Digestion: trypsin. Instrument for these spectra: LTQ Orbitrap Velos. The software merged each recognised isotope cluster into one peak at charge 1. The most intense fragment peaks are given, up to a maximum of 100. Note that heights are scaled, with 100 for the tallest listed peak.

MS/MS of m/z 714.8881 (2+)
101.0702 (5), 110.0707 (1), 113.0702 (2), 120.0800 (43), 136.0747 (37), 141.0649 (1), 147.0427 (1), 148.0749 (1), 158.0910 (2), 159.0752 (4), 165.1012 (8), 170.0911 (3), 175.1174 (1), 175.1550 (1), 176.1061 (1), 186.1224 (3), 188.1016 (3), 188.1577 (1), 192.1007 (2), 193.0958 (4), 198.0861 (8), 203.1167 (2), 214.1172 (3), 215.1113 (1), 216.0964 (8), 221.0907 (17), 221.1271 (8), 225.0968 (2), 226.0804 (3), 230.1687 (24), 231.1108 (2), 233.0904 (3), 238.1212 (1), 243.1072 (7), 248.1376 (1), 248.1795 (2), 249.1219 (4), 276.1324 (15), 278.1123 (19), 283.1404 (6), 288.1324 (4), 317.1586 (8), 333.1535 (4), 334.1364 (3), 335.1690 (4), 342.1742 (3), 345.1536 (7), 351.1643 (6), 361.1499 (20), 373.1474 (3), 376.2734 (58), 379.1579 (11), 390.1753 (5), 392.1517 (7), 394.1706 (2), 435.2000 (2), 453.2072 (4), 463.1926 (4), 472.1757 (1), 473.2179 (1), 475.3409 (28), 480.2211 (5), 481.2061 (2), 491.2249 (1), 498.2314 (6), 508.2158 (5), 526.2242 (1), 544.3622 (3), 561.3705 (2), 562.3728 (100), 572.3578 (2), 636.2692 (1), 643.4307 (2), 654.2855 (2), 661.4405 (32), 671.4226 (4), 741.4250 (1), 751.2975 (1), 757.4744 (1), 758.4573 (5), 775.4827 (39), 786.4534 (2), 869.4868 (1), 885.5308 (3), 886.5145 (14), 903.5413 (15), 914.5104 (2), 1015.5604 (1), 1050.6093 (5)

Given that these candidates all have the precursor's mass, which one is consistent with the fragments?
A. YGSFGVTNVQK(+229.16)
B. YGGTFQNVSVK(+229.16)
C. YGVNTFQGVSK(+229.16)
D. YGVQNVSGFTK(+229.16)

Choose B, YGGTFQNVSVK(+229.16). Ion types: b and y; matched: 2 for A, 12 for B, 3 for C and 2 for D.

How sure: 99%
Matched peaks:
* 376.2734 = y1
* 475.3409 = y2
* 562.3728 = y3
* 661.4405 = y4
* 775.4827 = y5
* 903.5413 = y6
* 1050.6093 = y7
* 221.0907 = b2
* 278.1123 = b3
* 379.1579 = b4
* 526.2242 = b5
* 654.2855 = b6
* 544.3622 = y3-H2O
* 643.4307 = y4-H2O
* 757.4744 = y5-H2O
* 758.4573 = y5-NH3
* 885.5308 = y6-H2O
* 886.5145 = y6-NH3
* 361.1499 = b4-H2O
* 508.2158 = b5-H2O
* 636.2692 = b6-H2O
* 751.2975 = b7-NH3
* 193.0958 = a2
* 351.1643 = a4
* 498.2314 = a5
* 141.0649 = internal-GT-H2O
* 159.0752 = internal-GT
* 186.1224 = internal-NV-CO
* 198.0861 = internal-GGT-H2O
* 214.1172 = internal-NV
* 215.1113 = internal-QN-CO
* 216.0964 = internal-GGT
* 221.1271 = internal-TF-CO
* 231.1108 = internal-TF-H2O
* 243.1072 = internal-QN
* 248.1376 = internal-FQ-CO
* 249.1219 = internal-TF
* 276.1324 = internal-FQ
* 342.1742 = internal-QNV
* 390.1753 = internal-FQN
* 491.2249 = internal-TFQN
* 101.0702 = immonium Q
* 120.0800 = immonium F
* 136.0747 = immonium Y
* 230.1687 = whole tag